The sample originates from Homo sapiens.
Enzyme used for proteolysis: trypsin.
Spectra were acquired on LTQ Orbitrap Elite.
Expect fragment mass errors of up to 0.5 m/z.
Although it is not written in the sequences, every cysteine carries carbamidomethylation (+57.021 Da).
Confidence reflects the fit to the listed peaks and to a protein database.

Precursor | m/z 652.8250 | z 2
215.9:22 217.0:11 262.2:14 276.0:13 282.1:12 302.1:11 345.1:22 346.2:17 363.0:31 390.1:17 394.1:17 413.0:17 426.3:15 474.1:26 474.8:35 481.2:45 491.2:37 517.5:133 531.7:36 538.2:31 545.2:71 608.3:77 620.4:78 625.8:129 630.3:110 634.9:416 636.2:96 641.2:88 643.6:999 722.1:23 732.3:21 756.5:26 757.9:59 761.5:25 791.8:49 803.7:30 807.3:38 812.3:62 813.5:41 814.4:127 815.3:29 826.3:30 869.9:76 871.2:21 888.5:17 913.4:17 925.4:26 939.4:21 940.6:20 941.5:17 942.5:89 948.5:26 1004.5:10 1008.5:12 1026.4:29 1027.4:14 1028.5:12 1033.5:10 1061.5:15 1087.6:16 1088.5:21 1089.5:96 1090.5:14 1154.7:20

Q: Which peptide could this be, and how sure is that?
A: NTFQGIYSDQK(+4) [99%]

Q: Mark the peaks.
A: 345.1 -> b3-H2O, 363.0 -> b3, 474.1 -> b4-NH3, 481.2 -> y4, 491.2 -> b4, 545.2 -> y9^2, 643.6 -> p-H2O^2, 807.3 -> b7-NH3, 814.4 -> y7, 815.3 -> y7+i, 925.4 -> y8-NH3, 942.5 -> y8, 1026.4 -> b9, 1027.4 -> b9+i, 1089.5 -> y9, 1090.5 -> y9+i

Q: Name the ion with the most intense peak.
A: Ion p-H2O^2 is the peak at m/z 643.6: the whole peptide after loss of water.

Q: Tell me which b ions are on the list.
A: b3, b4 and b9.

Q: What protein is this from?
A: Ubiquitin carboxyl-terminal hydrolase 24 (USP24, Q9UPU5), residues 1800 to 1810.